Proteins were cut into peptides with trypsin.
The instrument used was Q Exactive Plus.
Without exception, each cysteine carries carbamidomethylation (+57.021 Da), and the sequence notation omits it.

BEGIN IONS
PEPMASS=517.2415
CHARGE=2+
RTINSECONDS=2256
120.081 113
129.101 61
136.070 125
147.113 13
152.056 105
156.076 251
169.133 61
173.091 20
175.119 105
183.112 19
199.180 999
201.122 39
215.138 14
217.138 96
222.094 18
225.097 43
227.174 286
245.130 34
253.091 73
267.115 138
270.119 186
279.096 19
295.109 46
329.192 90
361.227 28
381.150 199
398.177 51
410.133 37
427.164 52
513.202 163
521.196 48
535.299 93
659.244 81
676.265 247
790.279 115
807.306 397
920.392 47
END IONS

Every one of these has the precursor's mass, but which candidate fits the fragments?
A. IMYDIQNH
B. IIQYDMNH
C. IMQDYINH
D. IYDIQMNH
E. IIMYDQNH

Answer: E
Ion matches (b and y): 5 for A, 5 for B, 4 for C, 3 for D and 8 for E.

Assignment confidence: 0.99
Peak identities: 199.180 a2; 807.306 y6; 227.174 b2; 156.076 y1; 676.265 y5; 381.150 y3-NH3; 270.119 y2; 513.202 y4; 267.115 MY-CO internal; 790.279 y6-NH3; 217.138 IM-CO internal; 659.244 y5-NH3; 253.091 y2-NH3; 398.177 y3; 521.196 YDQN internal; 920.392 y7; 295.109 MY internal; 410.133 MYD internal; 245.130 IM internal; 279.096 YD internal